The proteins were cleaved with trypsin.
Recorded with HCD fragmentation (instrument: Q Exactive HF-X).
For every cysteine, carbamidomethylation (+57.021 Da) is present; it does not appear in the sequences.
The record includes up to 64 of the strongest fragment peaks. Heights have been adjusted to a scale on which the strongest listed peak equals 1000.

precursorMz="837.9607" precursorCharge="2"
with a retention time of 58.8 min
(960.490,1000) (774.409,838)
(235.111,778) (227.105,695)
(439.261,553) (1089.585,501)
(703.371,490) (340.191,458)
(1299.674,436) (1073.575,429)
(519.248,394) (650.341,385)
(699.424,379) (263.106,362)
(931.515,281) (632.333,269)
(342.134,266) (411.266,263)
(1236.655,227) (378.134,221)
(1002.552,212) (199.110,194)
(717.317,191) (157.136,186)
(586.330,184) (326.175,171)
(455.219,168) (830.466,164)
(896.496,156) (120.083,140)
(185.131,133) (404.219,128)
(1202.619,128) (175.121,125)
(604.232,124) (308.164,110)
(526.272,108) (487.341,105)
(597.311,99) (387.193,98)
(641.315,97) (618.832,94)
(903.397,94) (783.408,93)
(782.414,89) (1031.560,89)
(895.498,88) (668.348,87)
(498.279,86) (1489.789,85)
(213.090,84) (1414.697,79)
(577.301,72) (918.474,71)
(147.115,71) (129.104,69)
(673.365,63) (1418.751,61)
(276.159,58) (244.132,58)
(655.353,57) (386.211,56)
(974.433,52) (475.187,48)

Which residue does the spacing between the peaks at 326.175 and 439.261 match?
Delta = 113.086; match: leucine or isoleucine (L/I) (residue mass 113.084).

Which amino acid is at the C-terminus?
Arginine [R].

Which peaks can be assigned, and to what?
imm F: 120.083
y1: 175.121
b2: 213.090
b3-18: 308.164
b3: 326.175
a4: 411.266
b4: 439.261
y4: 487.341
b5: 586.330
y11^2: 618.832
b6-18: 655.353
b6: 673.365
y6: 699.424
y7: 830.466
y8: 931.515
y9: 1002.552
y10: 1089.585
y11: 1236.655

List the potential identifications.
(-17.03)-QTLLFSATMPDAIKR
Probability correct: 0.99
Looks chimeric with: DFDPELWAAIDQEK, charge 2, m/z 838.91; its peaks: y1 147.115, b2 263.106, y2 276.159, b3 378.134, y3 404.219, b4 475.187, y4 519.248, b5 604.232, y5 632.333, y6 703.371, b6 717.317, y7 774.409, b7 903.397, y8 960.490, b8 974.433, y9 1073.575, y10 1202.619, y11 1299.674, y12 1414.697